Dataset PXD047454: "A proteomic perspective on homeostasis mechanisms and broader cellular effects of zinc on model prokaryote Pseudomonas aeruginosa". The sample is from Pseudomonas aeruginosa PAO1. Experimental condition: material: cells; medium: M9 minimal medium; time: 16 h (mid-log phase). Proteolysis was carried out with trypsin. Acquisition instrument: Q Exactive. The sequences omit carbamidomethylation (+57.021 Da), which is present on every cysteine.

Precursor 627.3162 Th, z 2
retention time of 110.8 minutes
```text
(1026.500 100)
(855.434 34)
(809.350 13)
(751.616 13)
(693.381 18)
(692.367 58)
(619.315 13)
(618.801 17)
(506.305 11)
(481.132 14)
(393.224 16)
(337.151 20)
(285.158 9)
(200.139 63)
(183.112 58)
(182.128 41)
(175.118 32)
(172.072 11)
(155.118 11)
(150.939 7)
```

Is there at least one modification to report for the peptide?
No modifications to list.

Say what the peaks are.
y1 175.118, y3 393.224, y4 506.305, y6 692.367, y7 855.434, y9 1026.500, b3 285.158, a2 200.139, precursor-NH3 2+ 618.801, GN internal 172.072

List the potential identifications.
QVGNYGEIFAR
Estimated probability: 99%
Other possibilities: none in contention

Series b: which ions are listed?
b3.